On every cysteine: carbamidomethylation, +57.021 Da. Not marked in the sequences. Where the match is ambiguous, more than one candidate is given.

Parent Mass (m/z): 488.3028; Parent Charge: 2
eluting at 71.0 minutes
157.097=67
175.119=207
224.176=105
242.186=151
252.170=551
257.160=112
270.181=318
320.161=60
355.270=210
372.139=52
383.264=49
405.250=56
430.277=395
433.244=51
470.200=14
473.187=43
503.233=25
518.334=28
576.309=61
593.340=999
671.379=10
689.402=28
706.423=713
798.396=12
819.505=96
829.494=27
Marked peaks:
593.340: y5
706.423: y6
252.170: b2-H2O
430.277: y4
270.181: b2
355.270: a3
175.119: y1
242.186: a2
257.160: y2-NH3
819.505: y7
157.097: b1
576.309: y5-NH3
320.161: int YGV
433.244: int LYGV
383.264: b3
689.402: y6-NH3
Top candidate: (fo)-KLLYGVVR
Certainty: leaning, 70%
Competing matches: K(fo)LLYGVVR - doubtful, 20%
Same sequence; the site is what is uncertain.
Neutral mass: 974.591 Da

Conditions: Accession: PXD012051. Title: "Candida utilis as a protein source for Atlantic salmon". Sample from Salmo salar. Digestion enzyme: trypsin. Mass spectrometer used: Q Exactive.